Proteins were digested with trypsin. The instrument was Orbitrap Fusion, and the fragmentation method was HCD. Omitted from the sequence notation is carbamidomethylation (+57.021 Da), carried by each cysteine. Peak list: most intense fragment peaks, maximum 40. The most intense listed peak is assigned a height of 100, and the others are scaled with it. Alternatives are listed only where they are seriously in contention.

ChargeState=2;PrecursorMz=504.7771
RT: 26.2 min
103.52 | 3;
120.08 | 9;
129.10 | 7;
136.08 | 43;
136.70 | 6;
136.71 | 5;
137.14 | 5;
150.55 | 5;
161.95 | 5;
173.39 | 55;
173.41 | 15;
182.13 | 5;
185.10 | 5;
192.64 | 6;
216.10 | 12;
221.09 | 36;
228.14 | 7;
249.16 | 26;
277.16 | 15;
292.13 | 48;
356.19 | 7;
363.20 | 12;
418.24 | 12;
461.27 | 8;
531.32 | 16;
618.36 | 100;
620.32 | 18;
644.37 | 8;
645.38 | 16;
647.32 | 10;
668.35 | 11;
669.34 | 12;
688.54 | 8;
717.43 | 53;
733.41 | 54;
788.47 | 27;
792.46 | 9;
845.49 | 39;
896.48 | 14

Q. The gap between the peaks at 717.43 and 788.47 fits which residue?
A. The difference is 71.04, which corresponds to alanine (A), residue mass 71.04.

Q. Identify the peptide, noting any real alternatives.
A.
1) YGAVSLSGVR 0.99

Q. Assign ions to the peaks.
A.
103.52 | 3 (none);
120.08 | 9 (none);
129.10 | 7 (none);
136.08 | 43 (imm. Y);
136.70 | 6 (none);
136.71 | 5 (none);
137.14 | 5 (none);
150.55 | 5 (none);
161.95 | 5 (none);
173.39 | 55 (none);
173.41 | 15 (none);
182.13 | 5 (none);
185.10 | 5 (none);
192.64 | 6 (none);
216.10 | 12 (none);
221.09 | 36 (b2);
228.14 | 7 (internal-GAV);
249.16 | 26 (none);
277.16 | 15 (none);
292.13 | 48 (b3);
356.19 | 7 (none);
363.20 | 12 (none);
418.24 | 12 (y4);
461.27 | 8 (none);
531.32 | 16 (y5);
618.36 | 100 (y6);
620.32 | 18 (none);
644.37 | 8 (none);
645.38 | 16 (none);
647.32 | 10 (none);
668.35 | 11 (none);
669.34 | 12 (none);
688.54 | 8 (none);
717.43 | 53 (y7);
733.41 | 54 (none);
788.47 | 27 (y8);
792.46 | 9 (none);
845.49 | 39 (y9);
896.48 | 14 (none)

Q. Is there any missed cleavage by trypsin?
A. Zero missed sites.

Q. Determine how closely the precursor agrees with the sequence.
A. theoretical_mz=504.7773; error=-0.3 ppm.